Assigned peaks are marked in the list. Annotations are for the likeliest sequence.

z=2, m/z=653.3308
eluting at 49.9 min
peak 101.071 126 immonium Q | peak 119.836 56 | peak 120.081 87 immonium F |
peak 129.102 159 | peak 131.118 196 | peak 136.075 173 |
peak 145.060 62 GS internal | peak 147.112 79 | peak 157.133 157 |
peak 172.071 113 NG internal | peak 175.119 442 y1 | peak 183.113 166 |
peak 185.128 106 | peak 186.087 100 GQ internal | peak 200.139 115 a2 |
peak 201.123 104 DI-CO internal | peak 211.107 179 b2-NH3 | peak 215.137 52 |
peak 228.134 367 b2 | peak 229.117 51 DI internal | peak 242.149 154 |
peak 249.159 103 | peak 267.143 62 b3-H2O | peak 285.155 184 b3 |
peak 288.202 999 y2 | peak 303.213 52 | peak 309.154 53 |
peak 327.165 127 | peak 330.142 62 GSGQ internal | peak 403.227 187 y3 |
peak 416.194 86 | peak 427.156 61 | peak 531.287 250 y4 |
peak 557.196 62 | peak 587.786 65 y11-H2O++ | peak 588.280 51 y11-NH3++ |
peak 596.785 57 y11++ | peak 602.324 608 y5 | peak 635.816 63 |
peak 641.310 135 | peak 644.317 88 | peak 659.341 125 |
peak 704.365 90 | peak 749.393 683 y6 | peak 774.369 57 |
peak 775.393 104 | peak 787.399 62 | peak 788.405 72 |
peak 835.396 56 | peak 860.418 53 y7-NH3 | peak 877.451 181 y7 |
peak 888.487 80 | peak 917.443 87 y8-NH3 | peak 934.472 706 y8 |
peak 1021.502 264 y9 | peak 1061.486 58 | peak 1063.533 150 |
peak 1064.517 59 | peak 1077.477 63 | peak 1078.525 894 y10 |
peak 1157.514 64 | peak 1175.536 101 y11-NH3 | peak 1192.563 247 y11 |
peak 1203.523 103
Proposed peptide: INGSGQFAQDIR (almost certain)
Formula: C55H88N18O19
Theoretical neutral mass: 1304.6473 Da
Mass error: -0.2 ppm
Explained intensity: 70%
Cleavages seen: 11 of 11
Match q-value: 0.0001
Neutral mass: 1304.647 Da
Residues the ladder does not order: none

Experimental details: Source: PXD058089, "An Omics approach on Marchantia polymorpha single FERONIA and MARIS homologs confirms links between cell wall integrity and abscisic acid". Derived from Marchantia polymorpha. The digestion used trypsin. MS/MS on Q Exactive Plus, fragmentation by HCD.